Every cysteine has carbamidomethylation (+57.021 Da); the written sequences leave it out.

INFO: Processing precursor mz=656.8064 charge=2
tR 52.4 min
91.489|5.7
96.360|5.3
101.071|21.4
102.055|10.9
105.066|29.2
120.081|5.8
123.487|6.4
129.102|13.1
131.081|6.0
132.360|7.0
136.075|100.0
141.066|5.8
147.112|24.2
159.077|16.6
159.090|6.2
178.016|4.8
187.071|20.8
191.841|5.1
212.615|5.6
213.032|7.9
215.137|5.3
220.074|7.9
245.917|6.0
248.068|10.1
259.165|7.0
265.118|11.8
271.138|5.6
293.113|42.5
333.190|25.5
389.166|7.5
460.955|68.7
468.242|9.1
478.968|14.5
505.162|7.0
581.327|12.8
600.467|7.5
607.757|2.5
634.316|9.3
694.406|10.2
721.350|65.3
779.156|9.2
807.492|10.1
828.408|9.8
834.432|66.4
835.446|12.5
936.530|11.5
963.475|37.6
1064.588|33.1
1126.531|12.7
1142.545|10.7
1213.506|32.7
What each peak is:
  147.112 y1 +K
  333.190 y2 +W
  634.316 y5 +SDV
  721.350 y6 +S
  834.432 y7 +I
  963.475 y8 +E
  1126.531 y9 +Y
  187.071 b2 +GE
  129.102 y1-H2O
  159.077 a2
  265.118 int EY-CO
  293.113 int EY
  389.166 int SSDV
  102.055 imm(E)
  136.075 imm(Y)
  159.090 imm(W)
Potential peptides:
#1 GEYEISSDVWK [99%]
PTMs: none; Precursor mass error: -0.0 ppm; Intensity explained: 53%; Protein: GRIP domain-containing protein (GSPATT00007625001, A0CI73); Taxon: Paramecium tetraurelia; Order not shown by the fragments: G1-E2, S7-V9

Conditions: The sample originates from Paramecium tetraurelia. The proteins underwent trypsin digestion. Spectra were acquired on timsTOF Pro 2.